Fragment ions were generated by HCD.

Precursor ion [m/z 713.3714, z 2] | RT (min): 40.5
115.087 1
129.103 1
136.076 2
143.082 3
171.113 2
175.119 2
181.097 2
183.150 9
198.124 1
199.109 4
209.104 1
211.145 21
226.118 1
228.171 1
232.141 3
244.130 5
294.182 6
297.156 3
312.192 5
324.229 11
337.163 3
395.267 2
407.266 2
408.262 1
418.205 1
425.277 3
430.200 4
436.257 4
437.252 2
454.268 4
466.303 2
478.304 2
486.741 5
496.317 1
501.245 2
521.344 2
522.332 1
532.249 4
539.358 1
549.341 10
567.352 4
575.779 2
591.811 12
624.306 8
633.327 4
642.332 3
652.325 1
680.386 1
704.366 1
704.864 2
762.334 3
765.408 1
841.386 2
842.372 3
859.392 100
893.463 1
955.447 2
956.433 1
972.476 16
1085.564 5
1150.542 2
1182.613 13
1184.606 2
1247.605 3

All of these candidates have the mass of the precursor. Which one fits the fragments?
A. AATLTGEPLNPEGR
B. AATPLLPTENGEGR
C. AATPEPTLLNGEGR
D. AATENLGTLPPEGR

Answer: B (AATPLLPTENGEGR). Per candidate, the matched b and y ions number 7 for A, 17 for B, 10 for C and 7 for D.

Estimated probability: 0.99
Fragment annotation: 115.087 -> a2 | 143.082 -> b2 | 171.113 -> internal TP-CO | 175.119 -> y1 | 181.097 -> internal TP-H2O | 183.150 -> internal PL-CO | 199.109 -> internal TP | 211.145 -> internal PL | 226.118 -> b3-H2O | 232.141 -> y2 | 244.130 -> b3 | 294.182 -> internal TPL-H2O | 312.192 -> internal TPL | 324.229 -> internal PLL | 418.205 -> y4 | 425.277 -> internal TPLL | 430.200 -> y8++ | 436.257 -> b5-H2O | 454.268 -> b5 | 486.741 -> y9++ | 522.332 -> internal PLLPT | 532.249 -> y5 | 539.358 -> a6 | 549.341 -> b6-H2O | 567.352 -> b6 | 591.811 -> y11++ | 633.327 -> y12-H2O++ | 642.332 -> y12++ | 704.366 -> p-H2O++ | 704.864 -> p-NH3++ | 762.334 -> y7 | 841.386 -> y8-H2O | 842.372 -> y8-NH3 | 859.392 -> y8 | 955.447 -> y9-NH3 | 972.476 -> y9 | 1085.564 -> y10 | 1182.613 -> y11
Probable second peptide in the scan: AHQPAFLQPPEEDAPHSLR, charge 3, m/z 714.02; its peaks: 209.104 -> b2 | 337.163 -> b3 | 652.325 -> b6 | 680.386 -> y6 | 765.408 -> b7 | 893.463 -> b8 | 1247.605 -> y11